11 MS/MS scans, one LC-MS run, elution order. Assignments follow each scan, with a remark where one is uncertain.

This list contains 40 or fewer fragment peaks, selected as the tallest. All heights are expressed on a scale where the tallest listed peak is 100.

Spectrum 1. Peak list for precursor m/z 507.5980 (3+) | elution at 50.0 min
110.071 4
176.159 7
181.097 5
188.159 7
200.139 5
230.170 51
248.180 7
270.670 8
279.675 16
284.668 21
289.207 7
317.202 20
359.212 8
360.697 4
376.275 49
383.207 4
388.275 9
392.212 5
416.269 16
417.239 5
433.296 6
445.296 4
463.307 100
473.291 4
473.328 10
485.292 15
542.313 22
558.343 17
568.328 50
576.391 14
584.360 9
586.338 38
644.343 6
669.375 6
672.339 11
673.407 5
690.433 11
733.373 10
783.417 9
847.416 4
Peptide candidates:
- (tmt)-SVS(ph)TM(ox)NLSK(tmt) (confidence 90%)
- (tmt)-SVST(ph)M(ox)NLSK(tmt) (confidence 10%)
Same sequence; the site is what is uncertain.
Fragment assignments (top candidate):
463.307 → y2
230.170 → tag ion
376.275 → y1
586.338 → b4-H3PO4
317.202 → b1
416.269 → b2
485.292 → b3-H3PO4
576.391 → y3
690.433 → y4
733.373 → b5-H3PO4
388.275 → a2
289.207 → a1
673.407 → y4-NH3
847.416 → b6-H3PO4
445.296 → y2-H2O

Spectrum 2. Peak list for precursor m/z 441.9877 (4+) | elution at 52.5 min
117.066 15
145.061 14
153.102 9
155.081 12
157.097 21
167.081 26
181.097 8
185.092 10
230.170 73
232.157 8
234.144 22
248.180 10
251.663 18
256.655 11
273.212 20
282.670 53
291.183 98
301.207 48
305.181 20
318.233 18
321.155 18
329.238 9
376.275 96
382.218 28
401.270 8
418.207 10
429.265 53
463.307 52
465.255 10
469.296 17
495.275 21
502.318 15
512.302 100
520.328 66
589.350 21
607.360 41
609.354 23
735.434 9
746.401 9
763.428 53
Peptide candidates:
- (tmt)-AQT(ph)PPGPSLSGSK(tmt) (confidence 99%)
Fragment assignments:
512.302 → b3-H3PO4
376.275 → y1
230.170 → tag ion
520.328 → y3
763.428 → b6-H3PO4
429.265 → b2
463.307 → y2
301.207 → b1
607.360 → y4
167.081 → int. PS-H2O
609.354 → b4-H3PO4
589.350 → y4-H2O
157.097 → int. PS-CO
273.212 → a1
251.663 → y3-H2O 2+
502.318 → y3-H2O
117.066 → int. SG-CO
145.061 → int. SG
155.081 → int. PG
185.092 → int. PS
401.270 → a2
232.157 → y2 2+

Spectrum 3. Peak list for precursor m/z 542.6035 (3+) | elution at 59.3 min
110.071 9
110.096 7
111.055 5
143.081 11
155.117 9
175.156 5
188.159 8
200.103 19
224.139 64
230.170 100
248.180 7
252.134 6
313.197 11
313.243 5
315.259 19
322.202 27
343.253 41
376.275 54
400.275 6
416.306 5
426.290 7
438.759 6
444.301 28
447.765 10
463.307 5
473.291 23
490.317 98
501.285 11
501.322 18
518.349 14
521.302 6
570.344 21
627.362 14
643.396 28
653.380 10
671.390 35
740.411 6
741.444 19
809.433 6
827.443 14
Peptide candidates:
- (tmt)-LTGS(ph)TS(ph)SLNK(tmt) (confidence 30%)
- (tmt)-LTGS(ph)TSS(ph)LNK(tmt) (confidence 30%)
- (tmt)-LTGSTS(ph)S(ph)LNK(tmt) (confidence 10%)
- (tmt)-LTGST(ph)S(ph)SLNK(tmt) (confidence 10%)
Same sequence; the site is what is uncertain.
Fragment assignments (top candidate):
230.170 → tag ion
490.317 → y2
376.275 → y1
343.253 → b1
671.390 → b5-H3PO4
444.301 → b2
473.291 → y2-NH3
570.344 → b4-H3PO4
315.259 → a1
501.322 → b3
426.290 → b2-H2O
416.306 → a2

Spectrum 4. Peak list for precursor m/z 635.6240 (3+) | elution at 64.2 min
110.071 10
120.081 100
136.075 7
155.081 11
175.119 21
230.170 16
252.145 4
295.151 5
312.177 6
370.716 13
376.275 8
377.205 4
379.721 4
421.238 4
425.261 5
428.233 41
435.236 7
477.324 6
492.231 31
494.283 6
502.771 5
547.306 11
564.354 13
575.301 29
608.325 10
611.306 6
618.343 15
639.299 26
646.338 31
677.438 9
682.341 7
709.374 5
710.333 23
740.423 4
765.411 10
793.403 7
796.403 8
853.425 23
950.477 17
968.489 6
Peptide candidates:
- (tmt)-M(ox)DFAFPGSTNS(ph)LHR (confidence 98%)
Fragment assignments:
120.081 → imm F
428.233 → b2-CH4SO
646.338 → b4-CH4SO
492.231 → b2
575.301 → b3-CH4SO
639.299 → b3
710.333 → b4
853.425 → y8-H3PO4
175.119 → y1
950.477 → y9-H3PO4
230.170 → tag ion
155.081 → int. PG
608.325 → y5-H3PO4
110.071 → imm H
796.403 → y7-H3PO4
793.403 → b5-CH4SO
682.341 → a4
312.177 → y2
611.306 → a3
494.283 → y4-H3PO4
709.374 → y6-H3PO4
425.261 → y3
295.151 → y2-NH3
377.205 → b1

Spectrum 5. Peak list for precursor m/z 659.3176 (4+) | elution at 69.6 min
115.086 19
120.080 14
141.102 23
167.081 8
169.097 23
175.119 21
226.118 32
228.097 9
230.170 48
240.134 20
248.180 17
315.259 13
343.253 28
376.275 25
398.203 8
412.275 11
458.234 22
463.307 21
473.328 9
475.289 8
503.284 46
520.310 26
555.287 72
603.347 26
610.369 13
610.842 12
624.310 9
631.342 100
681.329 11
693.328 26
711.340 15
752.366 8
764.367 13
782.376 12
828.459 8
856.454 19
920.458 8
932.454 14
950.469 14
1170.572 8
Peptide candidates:
- (tmt)-LC(cam)QPQSTGSLLGDPAASS(ph)PPGER (confidence 95%)
Fragment assignments:
631.342 → b3
555.287 → y5
230.170 → tag ion
503.284 → b2
226.118 → int. QP
343.253 → b1
603.347 → a3
141.102 → int. PA-CO
169.097 → int. PA
458.234 → y4
175.119 → y1
240.134 → int. PAA
856.454 → b5
711.340 → y7-H3PO4
950.469 → y10-H3PO4
315.259 → a1
782.376 → y8-H3PO4
624.310 → y6-H3PO4
475.289 → a2
828.459 → a5
1170.572 → b9-H2O

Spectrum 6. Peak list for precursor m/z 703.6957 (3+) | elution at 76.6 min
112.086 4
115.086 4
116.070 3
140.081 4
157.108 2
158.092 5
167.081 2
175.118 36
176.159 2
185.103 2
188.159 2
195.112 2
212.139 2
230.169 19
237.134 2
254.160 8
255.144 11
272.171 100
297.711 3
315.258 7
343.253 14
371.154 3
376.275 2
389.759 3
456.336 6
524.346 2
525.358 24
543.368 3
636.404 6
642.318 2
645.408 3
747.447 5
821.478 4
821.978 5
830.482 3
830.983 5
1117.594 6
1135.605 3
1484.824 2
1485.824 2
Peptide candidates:
- (tmt)-LLS(ph)PRPSLLT(ph)PTGDPR (confidence 70%)
- (tmt)-LLS(ph)PRPS(ph)LLTPTGDPR (confidence 10%)
- (tmt)-LLS(ph)PRPSLLTPT(ph)GDPR (confidence 5%)
Same sequence; the site is what is uncertain.
Fragment assignments (top candidate):
272.171 → y2
175.118 → y1
525.358 → b3-H3PO4
230.169 → tag ion
343.253 → b1
255.144 → y2-NH3
254.160 → y2-H2O
315.258 → a1
456.336 → b2
158.092 → y1-NH3
112.086 → imm R-NH3
389.759 → b5-H3PO4 2+
1135.605 → y11-H3PO4
371.154 → int. PTGD
642.318 → y6
157.108 → y1-H2O

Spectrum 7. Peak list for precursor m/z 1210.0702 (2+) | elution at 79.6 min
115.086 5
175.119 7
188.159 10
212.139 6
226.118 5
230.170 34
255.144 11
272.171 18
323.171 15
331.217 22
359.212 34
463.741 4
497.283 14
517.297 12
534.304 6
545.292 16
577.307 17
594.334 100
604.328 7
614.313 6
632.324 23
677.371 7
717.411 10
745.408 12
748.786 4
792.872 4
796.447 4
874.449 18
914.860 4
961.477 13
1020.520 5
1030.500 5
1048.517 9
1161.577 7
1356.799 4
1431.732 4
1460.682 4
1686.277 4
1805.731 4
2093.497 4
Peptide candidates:
- (tmt)-EWSLESSPAQNWT(ph)PPQPR (confidence 98%)
Fragment assignments:
594.334 → y5
359.212 → b1
230.170 → tag ion
632.324 → b3
331.217 → a1
874.449 → b5
272.171 → y2
577.307 → y5-NH3
545.292 → b2
323.171 → int. PPQ
497.283 → y4
961.477 → b6
517.297 → a2
745.408 → b4
255.144 → y2-NH3
717.411 → a4
1048.517 → b7
604.328 → a3
677.371 → y6-H3PO4
175.119 → y1
614.313 → b3-H2O
1020.520 → a7
226.118 → int. PQ
1030.500 → b7-H2O

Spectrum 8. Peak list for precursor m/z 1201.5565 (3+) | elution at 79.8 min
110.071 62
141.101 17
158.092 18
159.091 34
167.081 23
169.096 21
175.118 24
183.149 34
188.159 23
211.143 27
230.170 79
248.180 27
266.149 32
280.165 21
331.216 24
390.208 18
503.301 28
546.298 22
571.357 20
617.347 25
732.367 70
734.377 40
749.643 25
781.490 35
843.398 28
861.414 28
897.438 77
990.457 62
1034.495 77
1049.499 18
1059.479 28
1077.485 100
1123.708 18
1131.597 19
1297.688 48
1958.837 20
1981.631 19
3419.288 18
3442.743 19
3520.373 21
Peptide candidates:
- (tmt)-TATNDEESPLSVSS(ph)PEGTGTWLHYTSGVGTGR (confidence 35%)
- (tmt)-TATNDEESPLS(ph)VSSPEGTGTWLHYTSGVGTGR (confidence 15%)
- (tmt)-TATNDEESPLSVS(ph)SPEGTGTWLHYTSGVGTGR (confidence 15%)
- (tmt)-TATNDEESPLSVSSPEGTGT(ph)WLHYTSGVGTGR (confidence 10%)
Same sequence; the site is what is uncertain.
Fragment assignments (top candidate):
1077.485 → b8
230.170 → tag ion
1034.495 → y10
897.438 → y9
732.367 → b5
990.457 → b7
110.071 → imm H
734.377 → y8
159.091 → imm W
183.149 → int. PL-CO
843.398 → b6-H2O
503.301 → b3
1059.479 → b8-H2O
861.414 → b6
211.143 → int. PL
617.347 → b4
331.216 → b1
175.118 → y1
546.298 → y6
158.092 → y1-NH3
390.208 → y4

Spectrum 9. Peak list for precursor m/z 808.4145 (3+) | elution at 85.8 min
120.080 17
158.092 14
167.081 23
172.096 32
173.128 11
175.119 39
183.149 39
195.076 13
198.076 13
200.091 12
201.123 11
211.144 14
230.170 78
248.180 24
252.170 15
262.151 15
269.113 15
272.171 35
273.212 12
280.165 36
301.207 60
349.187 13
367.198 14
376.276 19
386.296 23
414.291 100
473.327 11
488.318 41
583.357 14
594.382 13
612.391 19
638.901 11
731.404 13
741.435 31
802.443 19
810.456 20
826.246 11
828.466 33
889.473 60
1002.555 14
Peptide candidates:
- (tmt)-AIPTESITDS(ph)PISAQDLLSR (confidence 80%)
- (tmt)-AIPTESIT(ph)DSPISAQDLLSR (confidence 15%)
Same sequence; the site is what is uncertain.
Fragment assignments (top candidate):
414.291 → b2
230.170 → tag ion
889.473 → y8
301.207 → b1
488.318 → y4
175.119 → y1
183.149 → int. IP-CO
828.466 → b6
741.435 → b5
386.296 → a2
810.456 → b6-H2O
612.391 → b4
802.443 → y7
262.151 → y2
158.092 → y1-NH3
1002.555 → y9
211.144 → int. IP
731.404 → y6
594.382 → b4-H2O
273.212 → a1
201.123 → int. SI
173.128 → int. SI-CO

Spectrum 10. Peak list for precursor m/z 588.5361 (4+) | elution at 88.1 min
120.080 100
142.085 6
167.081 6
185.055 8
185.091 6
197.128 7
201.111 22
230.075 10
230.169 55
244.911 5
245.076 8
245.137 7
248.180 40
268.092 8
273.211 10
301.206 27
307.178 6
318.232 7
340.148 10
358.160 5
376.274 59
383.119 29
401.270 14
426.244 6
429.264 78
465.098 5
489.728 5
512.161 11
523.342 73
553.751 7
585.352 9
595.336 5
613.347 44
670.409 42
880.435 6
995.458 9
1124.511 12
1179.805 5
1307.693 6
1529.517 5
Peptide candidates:
- (tmt)-AQPSSS(ph)EDELDNVFFK(tmt) (confidence 55%)
- (tmt)-AQPSS(ph)SEDELDNVFFK(tmt) (confidence 30%)
Same sequence; the site is what is uncertain.
Fragment assignments (top candidate):
120.080 → imm F
429.264 → b2
523.342 → y2
376.274 → y1
230.169 → tag ion
613.347 → b4
670.409 → y3
301.206 → b1
401.270 → a2
230.075 → int. DN
340.148 → int. DEL-H2O
273.211 → a1
585.352 → a4
245.076 → int. ED
185.091 → int. PS
167.081 → int. PS-H2O
595.336 → b4-H2O
358.160 → int. DEL

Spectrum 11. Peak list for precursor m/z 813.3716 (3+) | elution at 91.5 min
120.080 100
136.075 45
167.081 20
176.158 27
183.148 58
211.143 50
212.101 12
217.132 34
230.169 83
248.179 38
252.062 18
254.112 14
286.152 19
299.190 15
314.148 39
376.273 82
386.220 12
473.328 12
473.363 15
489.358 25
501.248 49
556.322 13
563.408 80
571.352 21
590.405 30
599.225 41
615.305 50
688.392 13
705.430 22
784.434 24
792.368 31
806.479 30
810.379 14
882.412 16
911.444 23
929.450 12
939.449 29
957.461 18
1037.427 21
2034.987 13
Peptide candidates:
- (tmt)-S(ph)SDYQFPSS(ph)PFTDTLK(tmt) (confidence 50%)
- (tmt)-SS(ph)DYQFPSS(ph)PFTDTLK(tmt) (confidence 25%)
- (tmt)-S(ph)SDYQFPS(ph)SPFTDTLK(tmt) (confidence 15%)
- (tmt)-SS(ph)DYQFPS(ph)SPFTDTLK(tmt) (confidence 5%)
Same sequence; the site is what is uncertain.
Fragment assignments (top candidate):
120.080 → imm F
230.169 → tag ion
376.273 → y1
501.248 → b3-H3PO4
136.075 → imm Y
599.225 → b3
792.368 → b5-H3PO4
806.479 → y5
590.405 → y3
489.358 → y2
705.430 → y4
386.220 → b2-H3PO4

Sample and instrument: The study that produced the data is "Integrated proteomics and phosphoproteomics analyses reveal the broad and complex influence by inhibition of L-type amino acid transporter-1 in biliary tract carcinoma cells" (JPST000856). Material from Homo sapiens was analysed. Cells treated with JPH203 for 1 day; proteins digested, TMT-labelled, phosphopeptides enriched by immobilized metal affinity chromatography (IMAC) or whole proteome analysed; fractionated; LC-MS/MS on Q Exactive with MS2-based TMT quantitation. Sample details: strain: KKU-100; material: biliary tract cancer cells; extract: IMAC phosphopeptide enrichment. Proteins were proteolysed with trypsin. Tandem mass spectra were obtained on Q Exactive.